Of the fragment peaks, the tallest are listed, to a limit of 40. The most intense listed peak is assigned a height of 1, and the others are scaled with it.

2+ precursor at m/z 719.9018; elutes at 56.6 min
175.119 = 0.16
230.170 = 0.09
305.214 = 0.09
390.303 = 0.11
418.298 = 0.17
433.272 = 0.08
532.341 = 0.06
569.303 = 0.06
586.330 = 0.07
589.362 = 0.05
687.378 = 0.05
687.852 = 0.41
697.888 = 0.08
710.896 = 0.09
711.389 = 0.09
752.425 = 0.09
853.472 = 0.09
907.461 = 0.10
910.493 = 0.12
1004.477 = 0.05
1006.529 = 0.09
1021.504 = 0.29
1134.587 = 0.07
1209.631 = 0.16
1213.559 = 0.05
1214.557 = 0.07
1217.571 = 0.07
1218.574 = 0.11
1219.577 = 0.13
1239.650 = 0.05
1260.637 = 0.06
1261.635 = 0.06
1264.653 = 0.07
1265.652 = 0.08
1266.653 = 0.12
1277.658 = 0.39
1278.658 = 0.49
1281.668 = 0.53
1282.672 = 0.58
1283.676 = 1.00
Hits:
- (+304.21)-INGYTGPGTVR (0.99)
Calculated monoisotopic mass: 1437.7901 Da
Mass error: -0.7 ppm
Intensity explained: 27%
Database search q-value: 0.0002
Source protein: Transcription factor p65 (RELA, Q04206)
Protein positions: 63-73
Residues the ladder does not order: P7-V10
Peak annotations:
  1021.504 y10
  418.298 b1
  175.119 y1
  910.493 b6
  390.303 a1
  907.461 y9
  711.389 parent-NH3++
  305.214 whole tag
  710.896 parent-H2O++
  752.425 b4
  853.472 b5
  586.330 y6
  569.303 y6-NH3
  532.341 b2
  687.378 y7
  1004.477 y10-NH3
  589.362 b3

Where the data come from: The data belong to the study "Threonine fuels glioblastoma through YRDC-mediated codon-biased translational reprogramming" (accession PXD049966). This one is from Homo sapiens. The study asks how threonine and the tRNA t6A-modifying enzyme YRDC support elevated translation in glioblastoma stem cells. Proteomes of patient-derived glioblastoma stem cells grown in control or threonine-altered medium were compared using multiplexed TMTpro labelling. Sample details: strain: GSC456; material: glioblastoma stem cells; health: glioblastoma; fraction: 04. The protease used was trypsin. Which instrument and fragmentation? Orbitrap Fusion Lumos and HCD.